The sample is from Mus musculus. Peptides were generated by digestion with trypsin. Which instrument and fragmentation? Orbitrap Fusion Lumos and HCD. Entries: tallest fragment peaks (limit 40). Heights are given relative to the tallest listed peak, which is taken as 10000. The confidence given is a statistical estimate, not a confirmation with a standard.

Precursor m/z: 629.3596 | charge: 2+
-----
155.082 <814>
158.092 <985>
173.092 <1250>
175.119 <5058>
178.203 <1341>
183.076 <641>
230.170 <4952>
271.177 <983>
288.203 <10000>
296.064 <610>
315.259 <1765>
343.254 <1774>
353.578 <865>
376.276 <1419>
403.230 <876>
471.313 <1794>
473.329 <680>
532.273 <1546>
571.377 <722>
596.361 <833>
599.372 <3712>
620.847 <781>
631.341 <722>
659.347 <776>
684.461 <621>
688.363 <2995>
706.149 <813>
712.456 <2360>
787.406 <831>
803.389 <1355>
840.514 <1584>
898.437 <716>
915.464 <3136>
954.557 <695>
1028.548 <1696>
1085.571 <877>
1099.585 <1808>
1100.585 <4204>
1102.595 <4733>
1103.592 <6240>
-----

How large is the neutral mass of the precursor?
1256.705 Da, from (m/z − 1.00728) × 2.

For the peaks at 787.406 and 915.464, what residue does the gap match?
gap=128.058; residue=glutamine (Q); residue mass=128.059

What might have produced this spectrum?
{"[TMT6plex]-IQQLQNER": "very strong, 99%"}

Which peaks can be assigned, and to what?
{"y1+": 175.119, "intact tag": 230.170, "b3+": 599.372, "y7+": 915.464, "b4+": 712.456, "b2+": 471.313, "b1+": 343.254, "a1+": 315.259, "b5+": 840.514, "y1-NH3+": 158.092, "y6+": 787.406, "p-NH3++": 620.847, "y5+": 659.347, "a3+": 571.377, "y7-NH3+": 898.437, "b6+": 954.557, "a4+": 684.461}

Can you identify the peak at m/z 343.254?
m/z 343.254 is identified as b1+, representing the first residue (I), charge 1+.

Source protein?
Required for excision 1-B domain-containing protein (Rex1bd, Q9CYZ6), residues 36 to 43.